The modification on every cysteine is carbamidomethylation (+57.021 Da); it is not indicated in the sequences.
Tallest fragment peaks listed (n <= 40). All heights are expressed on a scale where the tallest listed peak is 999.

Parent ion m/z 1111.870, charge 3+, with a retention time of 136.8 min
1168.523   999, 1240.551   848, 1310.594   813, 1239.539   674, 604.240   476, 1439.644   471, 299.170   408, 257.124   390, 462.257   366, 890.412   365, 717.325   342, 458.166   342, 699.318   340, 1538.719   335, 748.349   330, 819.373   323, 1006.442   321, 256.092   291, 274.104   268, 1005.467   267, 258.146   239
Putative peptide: DGTMAGAITQDPIGIGAQVVQAAYDAANGDSVEK
Assignment confidence: 90%
Monoisotopic mass: 3332.5831 Da; Matched intensity: 88%; Backbone bonds with an ion: 11 of 33; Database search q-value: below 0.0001; Observed mass: 3332.588 Da
Fragment annotation:
  1168.52 y11
  1240.55 y12 M+1
  1310.59 y13
  1239.54 y12
  604.24 b7
  299.17 internal-AQV
  257.12 internal-GAQ
  462.26 y4
  890.41 y9
  717.33 b8
  458.17 b5-H2O
  699.32 b8-H2O
  748.35 y7
  819.37 y8
  256.09 b3-H2O
  274.10 b3
  1005.47 y10
  258.15 y2-H2O

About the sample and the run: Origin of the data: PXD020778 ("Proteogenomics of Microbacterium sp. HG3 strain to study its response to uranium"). The sample was sourced from Microbacterium sp. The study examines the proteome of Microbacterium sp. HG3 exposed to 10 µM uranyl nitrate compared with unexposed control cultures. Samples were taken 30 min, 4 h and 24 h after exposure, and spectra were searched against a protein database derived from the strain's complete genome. Conditions of this sample: strain: HG3. The digesting enzyme was trypsin. The mass spectrometer was Q Exactive HF.